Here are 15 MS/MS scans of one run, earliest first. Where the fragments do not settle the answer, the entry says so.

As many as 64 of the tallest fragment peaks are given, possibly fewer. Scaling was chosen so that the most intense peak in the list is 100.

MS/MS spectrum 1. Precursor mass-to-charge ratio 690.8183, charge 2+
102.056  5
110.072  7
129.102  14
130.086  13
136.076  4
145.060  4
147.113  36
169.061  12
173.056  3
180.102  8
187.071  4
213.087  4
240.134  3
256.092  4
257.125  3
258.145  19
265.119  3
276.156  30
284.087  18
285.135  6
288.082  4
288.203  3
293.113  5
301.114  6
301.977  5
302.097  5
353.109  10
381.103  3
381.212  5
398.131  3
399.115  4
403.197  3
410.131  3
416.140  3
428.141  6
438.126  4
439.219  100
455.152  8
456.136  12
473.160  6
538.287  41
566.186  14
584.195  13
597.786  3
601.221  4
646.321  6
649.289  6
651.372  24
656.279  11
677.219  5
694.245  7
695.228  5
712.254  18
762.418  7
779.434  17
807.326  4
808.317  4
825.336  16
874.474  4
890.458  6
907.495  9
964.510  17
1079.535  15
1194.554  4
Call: EGDN[Deamidated]GQQLVYEK
Posterior probability: 0.98
Molecular formula: C58H89N15O24; Measured neutral mass: 1379.622 Da
Peak identities: a1 at 102.056; y1-H2O at 129.102; y1-NH3 at 130.086; Y immonium at 136.076; int GD-CO at 145.060; y1 at 147.113; b2-H2O at 169.061; int GD at 173.056; b2 at 187.071; int QQ at 257.125; y2-H2O at 258.145; int YE-CO at 265.119; y2 at 276.156; b3-H2O at 284.087; int GDN[Deamidated] at 288.082; int YE at 293.113; int N[Deamidated]GQ at 301.114; b3 at 302.097; y6-H2O++ at 381.212; b4-H2O at 399.115; int DN[Deamidated]GQ at 416.140; y3 at 439.219; b5-H2O at 456.136; y4 at 538.287; b6-H2O at 584.195; y10++ at 597.786; y5 at 651.372; b7-H2O at 712.254; y6 at 779.434; b8-H2O at 825.336; y7-NH3 at 890.458; y7 at 907.495; y8 at 964.510; y9 at 1079.535; y10 at 1194.554

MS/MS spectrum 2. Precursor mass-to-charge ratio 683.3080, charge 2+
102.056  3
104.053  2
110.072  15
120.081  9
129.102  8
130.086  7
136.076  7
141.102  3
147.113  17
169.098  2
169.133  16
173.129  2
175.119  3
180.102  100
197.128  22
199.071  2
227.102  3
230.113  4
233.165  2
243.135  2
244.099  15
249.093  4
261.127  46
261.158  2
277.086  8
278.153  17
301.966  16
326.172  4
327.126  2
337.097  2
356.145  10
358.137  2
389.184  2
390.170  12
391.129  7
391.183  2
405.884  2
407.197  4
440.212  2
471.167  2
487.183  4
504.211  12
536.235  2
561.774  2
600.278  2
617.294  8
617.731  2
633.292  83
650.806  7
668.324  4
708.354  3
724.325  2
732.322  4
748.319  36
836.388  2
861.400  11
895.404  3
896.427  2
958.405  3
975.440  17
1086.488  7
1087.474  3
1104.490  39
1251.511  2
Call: LM[Oxidation]ENIDPEEMK as its M+1 isotope
Posterior probability: 0.99
Molecular formula: C56H93N13O22S2; Measured neutral mass: 1364.601 Da (M+1 peak)
Peak identities: E immonium at 102.056; M immonium at 104.053; y1-H2O at 129.102; y1-NH3 at 130.086; y1 at 147.113; b2-CH4SO at 197.128; int PE at 227.102; b2 at 261.127; int M[Oxidation]E at 277.086; y2 at 278.153; b3-CH4SO at 326.172; int PEE at 356.145; y3-H2O at 389.184; b3 at 390.170; int M[Oxidation]EN at 391.129; y3 at 407.197; b4-CH4SO at 440.212; b4-NH3 at 487.183; b4 at 504.211; y4 at 536.235; b5-NH3 at 600.278; b5 at 617.294; y5 at 633.292; prec-CH4SO++ at 650.806; b6-CH4SO at 668.324; b6 at 732.322; y6 at 748.319; y7 at 861.400; b8 at 958.405; y8 at 975.440; y9-H2O at 1086.488; b9 at 1087.474; y9 at 1104.490; y10 at 1251.511

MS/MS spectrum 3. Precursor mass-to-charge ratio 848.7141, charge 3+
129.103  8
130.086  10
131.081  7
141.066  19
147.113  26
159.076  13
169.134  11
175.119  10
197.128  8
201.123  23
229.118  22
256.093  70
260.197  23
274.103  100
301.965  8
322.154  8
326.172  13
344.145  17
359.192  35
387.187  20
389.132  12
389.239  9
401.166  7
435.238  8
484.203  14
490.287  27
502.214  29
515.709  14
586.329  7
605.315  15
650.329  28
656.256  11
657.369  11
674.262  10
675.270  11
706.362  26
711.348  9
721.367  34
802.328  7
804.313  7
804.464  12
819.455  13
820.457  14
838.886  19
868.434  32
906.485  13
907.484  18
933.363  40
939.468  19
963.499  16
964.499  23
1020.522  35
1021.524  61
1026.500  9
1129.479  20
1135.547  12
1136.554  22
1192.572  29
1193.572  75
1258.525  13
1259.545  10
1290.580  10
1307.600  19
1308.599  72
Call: MEREEEEPVESGNSAFASQLM[Oxidation]R as its M+2 isotope
Posterior probability: 0.99
Molecular formula: C103H164N30O41S2; Measured neutral mass: 2543.120 Da (M+2 peak)
Peak identities: y1 at 175.119; y2 at 322.154; y3 at 435.238; b8++ at 515.709; y5-CH4SO at 586.329; y5 at 650.329; y6-CH4SO at 657.369; b5 at 675.270; y6 at 721.367; b14++ at 802.328; b6 at 804.313; y7 at 868.434; b7 at 933.363; y8 at 939.468; y9 at 1026.500; b9 at 1129.479; b10 at 1258.525

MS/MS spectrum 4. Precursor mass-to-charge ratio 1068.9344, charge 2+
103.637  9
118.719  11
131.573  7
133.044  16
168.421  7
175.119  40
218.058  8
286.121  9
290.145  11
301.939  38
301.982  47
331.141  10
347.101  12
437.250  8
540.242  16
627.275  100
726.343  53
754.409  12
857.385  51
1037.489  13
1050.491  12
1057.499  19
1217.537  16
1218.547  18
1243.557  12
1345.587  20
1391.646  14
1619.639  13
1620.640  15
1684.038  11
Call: LGC[Carbamidomethyl]GEGGC[Carbamidomethyl]GAC[Carbamidomethyl]TVMVSSYDR as its M+1 isotope
Posterior probability: 0.99
Molecular formula: C83H134N26O32S4; Measured neutral mass: 2135.854 Da (M+1 peak)
Peak identities: C(cam) immonium at 133.044; y1 at 175.119; int GC[Carbamidomethyl] at 218.058; y2 at 290.145; b3 at 331.141; int C[Carbamidomethyl]GE at 347.101; y4 at 540.242; y5 at 627.275; y6 at 726.343; y7 at 857.385; y9 at 1057.499; y10 at 1217.537; y10 isotope at 1218.547; y12 at 1345.587

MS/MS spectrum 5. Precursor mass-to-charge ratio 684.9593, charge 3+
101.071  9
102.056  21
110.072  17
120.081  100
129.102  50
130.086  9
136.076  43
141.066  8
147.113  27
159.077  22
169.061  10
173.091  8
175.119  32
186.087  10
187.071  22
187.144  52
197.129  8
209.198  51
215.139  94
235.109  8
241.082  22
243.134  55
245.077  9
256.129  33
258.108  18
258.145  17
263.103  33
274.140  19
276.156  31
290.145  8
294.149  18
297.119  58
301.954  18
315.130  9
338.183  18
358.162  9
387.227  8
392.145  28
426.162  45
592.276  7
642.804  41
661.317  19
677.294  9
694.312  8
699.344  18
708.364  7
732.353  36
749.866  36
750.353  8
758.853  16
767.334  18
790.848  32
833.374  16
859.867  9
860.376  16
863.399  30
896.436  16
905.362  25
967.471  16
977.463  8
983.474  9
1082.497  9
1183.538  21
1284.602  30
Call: GEFGGAFSIGSHPSDSNDDR as its M+1 isotope
Posterior probability: 0.75
Measured neutral mass: 2051.856 Da (M+1 peak)
Peak identities: E immonium at 102.056; H immonium at 110.072; F immonium at 120.081; a2 at 159.077; b2-H2O at 169.061; y1 at 175.119; b2 at 187.071; y2 at 290.145; b16++ at 767.334; y17++ at 859.867; y17++ isotope at 860.376; y8 at 905.362

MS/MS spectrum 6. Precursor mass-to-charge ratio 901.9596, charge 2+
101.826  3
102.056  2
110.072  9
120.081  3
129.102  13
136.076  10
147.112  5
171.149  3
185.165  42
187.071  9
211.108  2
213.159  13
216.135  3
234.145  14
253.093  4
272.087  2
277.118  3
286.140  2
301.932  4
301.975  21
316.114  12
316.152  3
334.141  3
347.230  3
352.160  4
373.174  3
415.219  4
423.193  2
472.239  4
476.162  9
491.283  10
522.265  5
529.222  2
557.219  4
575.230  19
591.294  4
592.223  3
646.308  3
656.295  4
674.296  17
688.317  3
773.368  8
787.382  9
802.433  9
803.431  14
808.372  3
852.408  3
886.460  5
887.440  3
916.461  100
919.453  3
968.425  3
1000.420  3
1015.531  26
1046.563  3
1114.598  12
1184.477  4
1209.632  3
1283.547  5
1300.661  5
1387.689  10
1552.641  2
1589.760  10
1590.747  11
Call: VIN[Deamidated]SSGEVVPLDDESIK as its M+1 isotope
Posterior probability: 0.90
Molecular formula: C77H128N18O31; Measured neutral mass: 1801.905 Da (M+1 peak)
Peak identities: E immonium at 102.056; y1-H2O at 129.102; y1 at 147.112; a2 at 185.165; int GE at 187.071; b2 at 213.159; int GEV at 286.140; int IN[Deamidated]S at 316.152; y3 at 347.230; int SGEV at 373.174; b4 at 415.219; y5 at 591.294; b7 at 688.317; b8 at 787.382; b9 at 886.460; y8 at 916.461; y9 at 1015.531; y10 at 1114.598; y12 at 1300.661; y13 at 1387.689; y15 at 1589.760

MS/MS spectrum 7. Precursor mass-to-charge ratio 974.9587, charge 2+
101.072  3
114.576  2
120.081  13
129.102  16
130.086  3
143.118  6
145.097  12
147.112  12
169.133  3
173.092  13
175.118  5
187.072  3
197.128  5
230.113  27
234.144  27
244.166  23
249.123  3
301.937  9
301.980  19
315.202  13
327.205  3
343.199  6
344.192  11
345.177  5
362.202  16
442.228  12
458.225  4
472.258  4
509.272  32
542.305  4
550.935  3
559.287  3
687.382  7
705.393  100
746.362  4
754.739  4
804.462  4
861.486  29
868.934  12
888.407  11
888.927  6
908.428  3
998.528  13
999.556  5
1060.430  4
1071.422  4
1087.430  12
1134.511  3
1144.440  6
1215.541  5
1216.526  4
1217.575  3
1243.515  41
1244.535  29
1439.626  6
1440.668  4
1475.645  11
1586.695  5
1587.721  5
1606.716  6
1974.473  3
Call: TAGIDDDDFHGVPVFQSK as its M+1 isotope
Posterior probability: 0.99
Molecular formula: C86H126N22O30; Measured neutral mass: 1947.903 Da (M+1 peak)
Peak identities: Q immonium at 101.072; F immonium at 120.081; y1-H2O at 129.102; y1-NH3 at 130.086; a2 at 145.097; y1 at 147.112; int VP-CO at 169.133; b2 at 173.092; int VP at 197.128; b3 at 230.113; y2 at 234.144; a4 at 315.202; b4 at 343.199; y3-H2O at 344.192; y3-NH3 at 345.177; y3 at 362.202; b5 at 458.225; int PVFQ at 472.258; y4 at 509.272; int PVFQS at 559.287; y6-H2O at 687.382; y6 at 705.393; y7 at 804.462; y8 at 861.486; y16++ at 888.407; y9 at 998.528; b10 at 1087.430; b11 at 1144.440; b12 at 1243.515; b14 at 1439.626; b15 at 1586.695; y14-H2O at 1587.721

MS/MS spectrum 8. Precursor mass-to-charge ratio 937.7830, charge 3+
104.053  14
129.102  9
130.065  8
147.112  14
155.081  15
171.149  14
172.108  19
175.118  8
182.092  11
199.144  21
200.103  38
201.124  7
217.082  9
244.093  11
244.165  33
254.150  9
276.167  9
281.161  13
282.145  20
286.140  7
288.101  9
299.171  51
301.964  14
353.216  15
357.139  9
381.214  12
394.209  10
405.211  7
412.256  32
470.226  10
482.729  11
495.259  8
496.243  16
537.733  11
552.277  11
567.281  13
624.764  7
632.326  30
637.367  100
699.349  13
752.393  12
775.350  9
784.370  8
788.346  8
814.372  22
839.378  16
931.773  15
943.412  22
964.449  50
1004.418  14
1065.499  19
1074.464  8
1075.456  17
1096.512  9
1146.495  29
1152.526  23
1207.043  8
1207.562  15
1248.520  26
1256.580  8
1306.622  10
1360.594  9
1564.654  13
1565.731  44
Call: QAVVDAVESGHIGGYSGDVW[Dioxidation]DPQPAPK
Posterior probability: 0.35
Measured neutral mass: 2810.327 Da
Peak identities: y1-H2O at 129.102; y1 at 147.112; int VV-CO at 171.149; a2 at 172.108; b2-H2O at 182.092; int VV at 199.144; b2 at 200.103; int ES at 217.082; y2 at 244.165; b3-H2O at 281.161; b3-NH3 at 282.145; int VDA at 286.140; b3 at 299.171; b4-NH3 at 381.214; int PQPA at 394.209; y4 at 412.256; b5-H2O at 495.259; b5-NH3 at 496.243; b6-NH3 at 567.281; b13++ at 632.326; y6 at 637.367; y7 at 752.393; prec-H2O+++ at 931.773; y25++ at 1306.622

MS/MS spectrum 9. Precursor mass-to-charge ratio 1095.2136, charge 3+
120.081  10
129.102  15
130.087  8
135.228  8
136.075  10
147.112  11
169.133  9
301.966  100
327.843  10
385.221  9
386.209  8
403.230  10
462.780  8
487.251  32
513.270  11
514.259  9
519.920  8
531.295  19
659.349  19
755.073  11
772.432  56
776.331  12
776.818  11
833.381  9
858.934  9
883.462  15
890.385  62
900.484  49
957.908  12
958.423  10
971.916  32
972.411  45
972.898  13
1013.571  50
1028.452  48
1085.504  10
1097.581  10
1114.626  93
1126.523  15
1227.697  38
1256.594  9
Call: DM[Oxidation]LSHSHIGDQAQDLDYLITLQLQQQQK as its M+1 isotope
Posterior probability: 0.85
Molecular formula: C140H224N40O49S; Measured neutral mass: 3282.619 Da (M+1 peak)
Peak identities: y1-H2O at 129.102; y1-NH3 at 130.087; Y immonium at 136.075; y1 at 147.112; y3-H2O at 385.221; y3-NH3 at 386.209; y3 at 403.230; y4-NH3 at 514.259; y4 at 531.295; y5 at 659.349; y6 at 772.432; b14++ at 776.331; y7-NH3 at 883.462; b16++ at 890.385; y7 at 900.484; b17++ at 971.916; b17++ isotope at 972.411; y8 at 1013.571; b18++ at 1028.452; y9-NH3 at 1097.581; y9 at 1114.626; b20-H2O++ at 1126.523; y10 at 1227.697

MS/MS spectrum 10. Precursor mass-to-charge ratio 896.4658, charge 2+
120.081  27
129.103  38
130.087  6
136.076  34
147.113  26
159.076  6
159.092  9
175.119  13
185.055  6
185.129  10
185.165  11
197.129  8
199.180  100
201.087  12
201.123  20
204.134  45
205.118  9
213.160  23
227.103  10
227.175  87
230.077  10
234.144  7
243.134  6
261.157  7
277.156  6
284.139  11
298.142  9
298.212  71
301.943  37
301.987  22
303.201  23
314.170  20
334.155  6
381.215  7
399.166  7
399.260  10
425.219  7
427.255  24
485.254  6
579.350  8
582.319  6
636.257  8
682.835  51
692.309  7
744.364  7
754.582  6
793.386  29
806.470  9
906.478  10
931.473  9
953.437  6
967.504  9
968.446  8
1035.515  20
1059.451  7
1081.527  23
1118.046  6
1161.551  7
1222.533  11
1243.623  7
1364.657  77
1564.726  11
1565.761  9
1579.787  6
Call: IIAEPWDC[Carbamidomethyl]GGLYLVGK as its M+1 isotope
Posterior probability: 0.99
Molecular formula: C83H127N19O23S; Measured neutral mass: 1790.917 Da (M+1 peak)
Peak identities: y1-H2O at 129.103; y1-NH3 at 130.087; Y immonium at 136.076; y1 at 147.113; W immonium at 159.092; int IA at 185.129; int LV-CO at 185.165; a2 at 199.180; int AE at 201.087; y2 at 204.134; int LV at 213.160; int EP at 227.103; b2 at 227.175; int LY at 277.156; int PW at 284.139; int AEP at 298.142; b3 at 298.212; y3 at 303.201; int IAE at 314.170; int PWD at 399.166; y4-NH3 at 399.260; b4 at 427.255; y5 at 579.350; y12++ at 682.835; y8 at 806.470; y10 at 1081.527; y12 at 1364.657; y14 at 1564.726

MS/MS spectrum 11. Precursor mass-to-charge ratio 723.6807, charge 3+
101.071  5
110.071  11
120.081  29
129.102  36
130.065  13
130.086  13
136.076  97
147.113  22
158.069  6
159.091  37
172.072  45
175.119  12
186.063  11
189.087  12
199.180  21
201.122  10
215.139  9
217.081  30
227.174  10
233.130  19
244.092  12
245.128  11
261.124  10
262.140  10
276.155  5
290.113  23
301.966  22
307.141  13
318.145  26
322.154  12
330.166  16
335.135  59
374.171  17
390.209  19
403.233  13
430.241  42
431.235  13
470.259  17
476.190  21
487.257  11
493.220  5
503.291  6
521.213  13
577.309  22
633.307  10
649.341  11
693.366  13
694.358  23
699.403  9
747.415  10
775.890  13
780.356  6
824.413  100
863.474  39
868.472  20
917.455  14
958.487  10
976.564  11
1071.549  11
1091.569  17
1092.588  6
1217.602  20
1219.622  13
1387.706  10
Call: GNYWPYGLSFDYKFPTGR as its M+1 isotope
Posterior probability: 0.99
Molecular formula: C105H138N24O27; Measured neutral mass: 2168.020 Da (M+1 peak)
Peak identities: F immonium at 120.081; Y immonium at 136.076; W immonium at 159.091; b2 at 172.072; y1 at 175.119; int LS at 201.122; int PY-CO at 233.130; int FP at 245.128; int PY at 261.124; a3 at 307.141; int PYG at 318.145; b3 at 335.135; y4 at 430.241; a4 at 493.220; b4 at 521.213; y5 at 577.309; y12++ at 694.358; y13++ at 775.890; y14++ at 824.413; y7 at 868.472; y15++ at 917.455; y10 at 1217.602; y12 at 1387.706

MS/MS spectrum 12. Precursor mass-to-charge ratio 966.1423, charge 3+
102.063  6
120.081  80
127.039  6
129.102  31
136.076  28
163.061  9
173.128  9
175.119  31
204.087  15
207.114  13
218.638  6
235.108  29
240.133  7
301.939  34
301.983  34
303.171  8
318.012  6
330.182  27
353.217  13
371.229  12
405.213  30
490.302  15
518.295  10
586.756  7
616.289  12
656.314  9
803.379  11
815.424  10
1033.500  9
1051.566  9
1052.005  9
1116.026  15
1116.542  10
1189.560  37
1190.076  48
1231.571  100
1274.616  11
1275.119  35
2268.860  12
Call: FSIGLFEN[Deamidated]SLADEKLPTTEFGSEAHR
Posterior probability: 0.40
Other possibilities: FSIGLFENSLADEKLPTTEFGSEAHR as its M+1 isotope (0.40)
Measured neutral mass: 2895.405 Da
Peak identities for the first candidate: F immonium at 120.081; y1 at 175.119; a2 at 207.114; b2 at 235.108; b3-H2O at 330.182; int EKL-H2O at 353.217; int EKL at 371.229; b4 at 405.213; a5 at 490.302; b5 at 518.295; y11++ at 616.289; y6 at 656.314; y7 at 803.379; y19++ at 1052.005; y11 at 1231.571; y23++ at 1275.119

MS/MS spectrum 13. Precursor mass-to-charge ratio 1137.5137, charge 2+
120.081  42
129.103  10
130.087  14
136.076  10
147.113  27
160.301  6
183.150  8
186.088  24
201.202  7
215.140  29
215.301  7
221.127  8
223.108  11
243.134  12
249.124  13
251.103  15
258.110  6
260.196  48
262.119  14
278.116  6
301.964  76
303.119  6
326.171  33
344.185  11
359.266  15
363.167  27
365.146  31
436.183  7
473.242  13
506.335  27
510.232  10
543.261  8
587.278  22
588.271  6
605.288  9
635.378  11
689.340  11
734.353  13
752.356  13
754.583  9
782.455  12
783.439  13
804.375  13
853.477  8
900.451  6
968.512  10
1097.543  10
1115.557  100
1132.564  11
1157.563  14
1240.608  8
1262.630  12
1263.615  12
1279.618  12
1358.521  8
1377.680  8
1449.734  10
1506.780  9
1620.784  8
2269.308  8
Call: SYNAGC[Carbamidomethyl]NGGLM[Oxidation]DYAFEFVIK as its M+2 isotope
Posterior probability: 0.70
Other possibilities: SYNAGC[Carbamidomethyl]N[Deamidated]GGLM[Oxidation]DYAFEFVIK as its M+1 isotope (0.30)
Measured neutral mass: 2273.013 Da (M+2 peak)
Peak identities for the first candidate: F immonium at 120.081; y1-H2O at 129.103; y1-NH3 at 130.087; Y immonium at 136.076; y1 at 147.113; a2 at 223.108; b2 at 251.103; y2 at 260.196; y3 at 359.266; b3 at 365.146; b4 at 436.183; y4 at 506.335; y5 at 635.378; y7 at 853.477

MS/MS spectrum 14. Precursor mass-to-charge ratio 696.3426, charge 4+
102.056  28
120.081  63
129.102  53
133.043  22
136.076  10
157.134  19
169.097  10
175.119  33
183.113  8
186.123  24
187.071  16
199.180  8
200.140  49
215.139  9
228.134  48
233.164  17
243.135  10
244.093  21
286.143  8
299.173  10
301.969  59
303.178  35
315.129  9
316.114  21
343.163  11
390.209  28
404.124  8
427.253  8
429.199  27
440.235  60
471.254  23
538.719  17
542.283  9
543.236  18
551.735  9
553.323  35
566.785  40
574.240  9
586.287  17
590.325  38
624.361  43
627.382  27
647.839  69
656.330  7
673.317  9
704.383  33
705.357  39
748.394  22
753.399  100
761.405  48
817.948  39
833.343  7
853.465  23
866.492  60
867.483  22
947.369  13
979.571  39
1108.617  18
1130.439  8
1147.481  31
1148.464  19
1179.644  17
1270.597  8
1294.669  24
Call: GKDGLN[Deamidated]SC[Carbamidomethyl]NEALNIDAELIEALHQR as its M+1 isotope
Posterior probability: 0.90
Molecular formula: C115H189N35O43S; Measured neutral mass: 2781.341 Da (M+1 peak)
Peak identities: E immonium at 102.056; C(cam) immonium at 133.043; b2-NH3 at 169.097; y1 at 175.119; b2 at 186.123; int DA at 187.071; int LN-CO at 200.140; int EL-CO at 215.139; int LN at 228.134; int EL at 243.135; int NE at 244.093; int ALN at 299.173; y2 at 303.178; int NEA at 315.129; int DAE at 316.114; int NID at 343.163; int C[Carbamidomethyl]NE at 404.124; int AELI at 427.253; int IDAE at 429.199; y3 at 440.235; b5 at 471.254; b10++ at 538.719; y4 at 553.323; b11++ at 574.240; b6 at 586.287; y10++ at 590.325; y5 at 624.361; y11++ at 647.839; b7 at 673.317; y12++ at 704.383; y6 at 753.399; y13++ at 761.405; y14++ at 817.948; b8 at 833.343; y15++ at 853.465; y7 at 866.492; y8 at 979.571; y9 at 1108.617; b11-NH3 at 1130.439; b11 at 1147.481; y10 at 1179.644; y11 at 1294.669

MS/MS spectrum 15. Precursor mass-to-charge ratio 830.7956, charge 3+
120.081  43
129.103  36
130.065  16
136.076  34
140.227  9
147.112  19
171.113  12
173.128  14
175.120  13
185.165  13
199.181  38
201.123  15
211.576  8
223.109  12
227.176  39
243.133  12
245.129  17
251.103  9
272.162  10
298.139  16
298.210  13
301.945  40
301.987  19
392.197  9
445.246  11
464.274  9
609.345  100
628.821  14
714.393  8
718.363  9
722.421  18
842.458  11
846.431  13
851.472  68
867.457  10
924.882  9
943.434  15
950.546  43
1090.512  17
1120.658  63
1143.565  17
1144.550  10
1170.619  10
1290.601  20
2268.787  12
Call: LLAM[Oxidation]IC[Carbamidomethyl]QPAEILGLVEIPSHIR as its M+1 isotope
Posterior probability: 0.99
Molecular formula: C111H189N29O31S2; Measured neutral mass: 2489.365 Da (M+1 peak)
Peak identities: int LG at 171.113; y1 at 175.120; a2 at 199.181; b2 at 227.176; int EI at 243.133; int PAE at 298.139; b3 at 298.210; b4 at 445.246; y5 at 609.345; b6 at 718.363; y6 at 722.421; b7 at 846.431; y7 at 851.472; y8 at 950.546; y10 at 1120.658; b10 at 1143.565

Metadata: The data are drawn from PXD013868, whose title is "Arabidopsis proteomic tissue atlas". Organism: Arabidopsis thaliana. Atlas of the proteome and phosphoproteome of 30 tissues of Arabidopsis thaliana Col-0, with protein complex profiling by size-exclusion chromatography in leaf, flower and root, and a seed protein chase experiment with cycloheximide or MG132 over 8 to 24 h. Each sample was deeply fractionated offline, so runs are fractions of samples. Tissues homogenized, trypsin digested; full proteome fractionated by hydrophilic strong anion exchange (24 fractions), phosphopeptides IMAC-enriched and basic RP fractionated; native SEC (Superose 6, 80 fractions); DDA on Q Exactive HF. The sample: strain: Columbia-0; genotype: wild type. For digestion, trypsin was used. Instrument used: Q Exactive HF. Fragmentation used: HCD.